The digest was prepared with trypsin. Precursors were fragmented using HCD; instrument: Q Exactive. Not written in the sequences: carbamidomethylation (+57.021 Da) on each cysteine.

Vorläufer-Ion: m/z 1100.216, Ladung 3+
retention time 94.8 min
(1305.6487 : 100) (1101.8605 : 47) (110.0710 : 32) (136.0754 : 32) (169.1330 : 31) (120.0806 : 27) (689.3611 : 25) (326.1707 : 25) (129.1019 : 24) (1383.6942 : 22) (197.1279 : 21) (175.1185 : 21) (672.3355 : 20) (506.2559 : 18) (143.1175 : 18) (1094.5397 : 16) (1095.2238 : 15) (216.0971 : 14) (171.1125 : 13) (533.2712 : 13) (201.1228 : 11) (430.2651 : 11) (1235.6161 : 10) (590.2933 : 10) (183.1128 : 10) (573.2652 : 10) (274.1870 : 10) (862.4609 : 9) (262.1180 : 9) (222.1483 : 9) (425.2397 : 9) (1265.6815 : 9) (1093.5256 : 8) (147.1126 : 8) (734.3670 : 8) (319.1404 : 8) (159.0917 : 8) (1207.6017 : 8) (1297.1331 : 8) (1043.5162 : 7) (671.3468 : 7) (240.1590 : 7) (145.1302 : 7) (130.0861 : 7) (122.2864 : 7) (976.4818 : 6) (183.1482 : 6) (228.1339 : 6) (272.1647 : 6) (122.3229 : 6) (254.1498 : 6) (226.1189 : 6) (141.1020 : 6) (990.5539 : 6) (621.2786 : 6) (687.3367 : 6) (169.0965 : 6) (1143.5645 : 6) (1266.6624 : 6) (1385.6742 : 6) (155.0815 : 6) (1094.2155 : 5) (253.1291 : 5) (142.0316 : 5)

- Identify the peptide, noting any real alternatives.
  AVTNFGVPVEVFDSEEAEIFQKKLDETTR
Match probability: 0.99

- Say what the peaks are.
  1305.6487 is y22²⁺ | 169.1330 is VP-CO internal | 120.0806 is imm(F) | 689.3611 is b7 | 326.1707 is PVE internal | 1383.6942 is y24²⁺ | 197.1279 is VP internal | 175.1185 is y1 | 672.3355 is b7-NH3 | 506.2559 is y4 | 143.1175 is a2 | 1094.5397 is p-NH3³⁺ | 216.0971 is TN internal | 171.1125 is b2 | 533.2712 is b5 | 201.1228 is VT internal | 590.2933 is b6 | 183.1128 is VT-H2O internal | 573.2652 is b6-NH3 | 862.4609 is y7 | 262.1180 is NF internal | 425.2397 is VPVE internal | 1265.6815 is y10 | 1093.5256 is y18²⁺ | 734.3670 is y6 | 319.1404 is NFG internal | 1297.1331 is y22-NH3²⁺ | 1043.5162 is y27³⁺ | 671.3468 is b7-H2O | 254.1498 is b3-H2O | 990.5539 is y8 | 621.2786 is y5 | 687.3367 is PVEVFD internal | 1094.2155 is p-H2O³⁺